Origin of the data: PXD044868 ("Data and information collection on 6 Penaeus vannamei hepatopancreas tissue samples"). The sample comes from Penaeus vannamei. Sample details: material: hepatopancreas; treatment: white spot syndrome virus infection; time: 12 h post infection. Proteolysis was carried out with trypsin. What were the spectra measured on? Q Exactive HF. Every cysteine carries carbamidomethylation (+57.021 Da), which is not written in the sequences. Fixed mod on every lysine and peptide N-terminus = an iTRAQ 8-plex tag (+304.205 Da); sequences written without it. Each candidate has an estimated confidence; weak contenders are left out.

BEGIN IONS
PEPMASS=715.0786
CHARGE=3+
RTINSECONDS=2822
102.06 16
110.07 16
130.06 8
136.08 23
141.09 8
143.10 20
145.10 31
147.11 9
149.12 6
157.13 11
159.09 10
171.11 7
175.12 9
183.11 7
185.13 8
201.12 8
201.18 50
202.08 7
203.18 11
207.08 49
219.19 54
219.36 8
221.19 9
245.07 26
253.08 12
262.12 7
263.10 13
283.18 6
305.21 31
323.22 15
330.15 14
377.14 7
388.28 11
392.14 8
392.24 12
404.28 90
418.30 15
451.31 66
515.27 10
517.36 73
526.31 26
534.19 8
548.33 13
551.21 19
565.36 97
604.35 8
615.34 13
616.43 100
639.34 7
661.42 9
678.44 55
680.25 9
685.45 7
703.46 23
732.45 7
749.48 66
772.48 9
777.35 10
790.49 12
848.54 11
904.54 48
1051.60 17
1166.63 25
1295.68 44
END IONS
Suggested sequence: VLVSSNFDEVALNK
Confidence: 99%
Mods: only the fixed ones | Chemical formula: C82[13C]14H159N23[15N]2O29 | Mass error: -0.3 ppm | Share of listed intensity explained: 64% | Cleavages seen: 13 of 13 | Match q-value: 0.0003 | Observed mass: 2142.214 Da
Peak identities: 616.43: b3 | 565.36: y2 | 404.28: b1 | 517.36: b2 | 749.48: y4 | 451.31: y1 | 678.44: y3 | 904.54: b6 | 1295.68: b9 | 305.21: tag ion | 245.07: internal-DE | 1166.63: b8 | 703.46: b4 | 1051.60: b7 | 102.06: imm(E) | 548.33: y2-NH3 | 263.10: internal-FD | 790.49: b5 | 157.13: internal-AL-CO | 848.54: y5 | 772.48: b5-H2O | 661.42: y3-NH3 | 185.13: internal-AL | 392.14: internal-FDE | 685.45: b4-H2O | 377.14: internal-NFD | 732.45: y4-NH3 | 171.11: internal-VA | 262.12: internal-NF | 202.08: internal-SN | 283.18: y2²⁺